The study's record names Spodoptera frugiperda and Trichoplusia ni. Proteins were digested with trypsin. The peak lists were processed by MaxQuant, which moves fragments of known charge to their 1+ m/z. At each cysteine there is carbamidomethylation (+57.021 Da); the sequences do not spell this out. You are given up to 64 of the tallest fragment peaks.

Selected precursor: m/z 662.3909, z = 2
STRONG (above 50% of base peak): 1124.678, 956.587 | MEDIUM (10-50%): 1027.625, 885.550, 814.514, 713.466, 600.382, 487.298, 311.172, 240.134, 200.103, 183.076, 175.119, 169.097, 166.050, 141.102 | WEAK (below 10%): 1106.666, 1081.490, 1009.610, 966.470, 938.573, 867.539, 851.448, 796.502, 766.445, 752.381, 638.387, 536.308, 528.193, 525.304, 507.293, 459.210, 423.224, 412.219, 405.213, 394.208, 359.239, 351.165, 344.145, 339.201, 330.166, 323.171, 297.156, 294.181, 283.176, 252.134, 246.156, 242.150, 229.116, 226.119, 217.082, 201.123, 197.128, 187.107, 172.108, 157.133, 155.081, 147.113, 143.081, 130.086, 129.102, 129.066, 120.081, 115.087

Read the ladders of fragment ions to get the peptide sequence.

Given a precursor m/z of 662.3909 and a charge of 2+, the neutral mass equals 1322.767 Da.

y series | from C-terminus | start H2O + H+ (19.018):
y1 175.119: +156.101 = R
y2 246.156: +71.037 = A
y3 359.239: +113.083 = L/I
y4 487.298: +128.059 = Q
y5 600.382: +113.084 = L/I
y6 713.466: +113.084 = L/I
y7 814.514: +101.048 = T
y8 885.550: +71.036 = A
y9 956.587: +71.037 = A
y10 1027.625: +71.038 = A
y11 1124.678: +97.053 = P
Last y ion to whole peptide (MH+): 199.10 = perhaps A + Q (order unknown)

Stepping through the b ions from the N-terminus, beginning from a proton (1.007):
b2 200.103: +199.096 = perhaps A + Q (order unknown)
b3 297.156: +97.053 = P

What the steps support is <gap 199.096>PAAATLLQLAR; they leave the rest open. L is written for L/I.

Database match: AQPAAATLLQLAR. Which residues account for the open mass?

199.096: AQ, 199.096 by calculation
The whole peptide comes to 1322.767 Da, against 1322.767 measured.

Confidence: 0.99
Fragment annotation: 175.12 (y1), 246.16 (y2), 359.24 (y3), 487.30 (y4), 600.38 (y5), 713.47 (y6), 814.51 (y7), 885.55 (y8), 956.59 (y9), 1027.63 (y10), 1124.68 (y11), 200.10 (b2), 297.16 (b3), 796.50 (y7-H2O), 867.54 (y8-H2O), 938.57 (y9-H2O), 1009.61 (y10-H2O), 1106.67 (y11-H2O), 183.08 (b2-NH3), 351.17 (b4-NH3), 172.11 (a2), 115.09 (internal-AA-CO), 141.10 (internal-PA-CO), 143.08 (internal-AA), 169.10 (internal-PA), 226.12 (internal-QP), 240.13 (internal-PAA), 242.15 (internal-LQ), 311.17 (internal-PAAA), 412.22 (internal-PAAAT), 525.30 (internal-PAAATL)